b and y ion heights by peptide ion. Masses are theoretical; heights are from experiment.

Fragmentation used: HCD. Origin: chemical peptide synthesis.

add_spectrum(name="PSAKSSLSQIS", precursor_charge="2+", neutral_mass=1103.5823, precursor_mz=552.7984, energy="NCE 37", data=[(106.05, 20, "y1"), (185.09, 24, "b2"), (219.13, 50, "y2"), (256.13, 20, "b3"), (336.19, 11, "b7(2+)"), (379.71, 12, "b8(2+)"), (384.22, 33, "b4"), (443.74, 23, "b9(2+)"), (471.26, 17, "b5"), (558.29, 16, "b6"), (671.37, 53, "b7"), (758.40, 41, "b8"), (886.46, 100, "b9"), (920.50, 6, "y9"), (1007.54, 8, "y10")])

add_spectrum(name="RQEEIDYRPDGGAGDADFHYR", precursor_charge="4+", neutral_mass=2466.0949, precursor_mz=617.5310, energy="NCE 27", data=[(175.12, 5, "y1"), (238.12, 10, "y3(2+)"), (311.66, 31, "y4(2+)"), (338.18, 12, "y2"), (369.17, 7, "y5(2+)"), (404.69, 31, "y6(2+)"), (462.20, 5, "y7(2+)"), (475.24, 14, "y3"), (490.71, 7, "y8(2+)"), (526.23, 2, "y9(2+)"), (543.25, 5, "b4"), (545.77, 5, "b8(2+)"), (566.25, 100, "y15(3+)"), (583.25, 7, "y11(2+)"), (622.31, 14, "y4"), (651.81, 12, "b10(2+)"), (689.29, 2, "y13(2+)"), (708.83, 12, "b12(2+)"), (710.65, 5, "b19(3+)"), (737.34, 14, "y5"), (744.35, 7, "b13(2+)"), (771.36, 62, "b6"), (772.86, 12, "b14(2+)"), (808.37, 7, "y6"), (830.37, 38, "b15(2+)"), (865.89, 5, "b16(2+)"), (923.40, 33, "y7"), (996.94, 5, "b18(2+)")])

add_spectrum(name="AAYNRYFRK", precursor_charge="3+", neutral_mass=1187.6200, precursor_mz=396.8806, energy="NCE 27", data=[(143.08, 7, "b2"), (442.25, 10, "y6(2+)"), (523.78, 100, "y7(2+)"), (559.30, 71, "y8(2+)"), (613.35, 1, "y4")])

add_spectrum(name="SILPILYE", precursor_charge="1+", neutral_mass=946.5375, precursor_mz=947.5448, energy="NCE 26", data=[(201.12, 20, "b2"), (311.12, 9, "y2"), (314.21, 33, "b3"), (411.26, 51, "b4"), (424.21, 27, "y3"), (524.34, 33, "b5"), (634.34, 100, "y5"), (637.43, 15, "b6"), (747.43, 11, "y6")])

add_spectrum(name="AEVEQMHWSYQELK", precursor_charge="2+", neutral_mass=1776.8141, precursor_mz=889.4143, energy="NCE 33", data=[(147.11, 51, "y1"), (201.09, 100, "b2"), (260.20, 63, "y2"), (300.16, 42, "b3"), (389.24, 21, "y3"), (429.20, 26, "b4"), (517.30, 13, "y4"), (545.77, 9, "y8(2+)"), (557.26, 18, "b5"), (611.29, 6, "y9(2+)"), (675.32, 5, "y10(2+)"), (680.36, 19, "y5"), (688.30, 19, "b6"), (695.30, 6, "b11(2+)"), (739.84, 19, "y11(2+)"), (759.82, 5, "b12(2+)"), (767.39, 57, "y6"), (789.37, 33, "y12(2+)"), (825.36, 40, "b7"), (853.90, 6, "y13(2+)"), (953.47, 68, "y7"), (1011.44, 29, "b8"), (1090.53, 71, "y8"), (1098.47, 22, "b9"), (1221.57, 34, "y9"), (1261.53, 13, "b10"), (1349.63, 10, "y10"), (1389.59, 16, "b11"), (1478.67, 17, "y11"), (1518.63, 27, "b12"), (1631.72, 8, "b13")])

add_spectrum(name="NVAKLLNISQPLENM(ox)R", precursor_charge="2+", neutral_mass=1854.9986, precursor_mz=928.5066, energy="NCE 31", data=[(175.12, 12, "y1"), (214.12, 92, "b2"), (285.16, 71, "b3"), (322.15, 3, "y2"), (413.25, 25, "b4"), (436.20, 21, "y3"), (526.33, 92, "b5"), (565.24, 12, "y4"), (639.42, 45, "b6"), (678.32, 2, "y5"), (753.46, 19, "b7"), (775.38, 88, "y6"), (786.43, 25, "y13(2+)"), (821.95, 26, "y14(2+)"), (866.55, 24, "b8"), (903.44, 22, "y7"), (953.58, 6, "b9"), (990.47, 100, "y8"), (1081.64, 16, "b10"), (1103.55, 34, "y9"), (1217.59, 58, "y10"), (1330.68, 50, "y11"), (1420.82, 3, "b13"), (1443.76, 35, "y12"), (1571.86, 8, "y13"), (1642.89, 2, "y14")])

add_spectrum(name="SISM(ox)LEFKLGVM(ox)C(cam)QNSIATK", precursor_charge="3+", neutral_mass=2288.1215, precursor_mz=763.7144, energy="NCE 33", data=[(147.11, 84, "y1"), (201.12, 100, "b2"), (248.16, 57, "y2"), (288.16, 16, "b3"), (319.20, 97, "y3"), (432.28, 27, "y4"), (519.31, 31, "y5"), (534.74, 10, "y9(2+)"), (633.36, 34, "y6"), (733.38, 32, "y13(2+)"), (761.42, 31, "y7"), (806.91, 51, "y14(2+)"), (871.43, 46, "y15(2+)"), (921.45, 65, "y8"), (927.98, 62, "y16(2+)"), (1045.01, 26, "y18(2+)"), (1224.57, 61, "y11"), (1337.66, 30, "y12")])

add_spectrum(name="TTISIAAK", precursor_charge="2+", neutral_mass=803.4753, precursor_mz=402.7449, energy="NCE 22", data=[(147.11, 4, "y1"), (203.10, 39, "b2"), (218.15, 3, "y2"), (289.19, 5, "y3"), (301.70, 4, "y6(2+)"), (352.22, 4, "y7(2+)"), (402.27, 6, "y4"), (489.30, 41, "y5"), (602.39, 100, "y6"), (703.43, 13, "y7")])

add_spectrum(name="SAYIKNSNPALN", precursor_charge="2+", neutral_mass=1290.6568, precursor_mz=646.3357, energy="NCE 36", data=[(133.06, 11, "y1"), (159.08, 19, "b2"), (246.14, 12, "y2"), (322.14, 41, "b3"), (414.23, 11, "y4"), (435.22, 12, "b4"), (439.72, 8, "b8(2+)"), (488.25, 4, "b9(2+)"), (563.32, 3, "b5"), (677.36, 8, "b6"), (729.35, 3, "y7"), (764.39, 11, "b7"), (857.45, 4, "y8"), (878.44, 100, "b8"), (1046.53, 13, "b10")])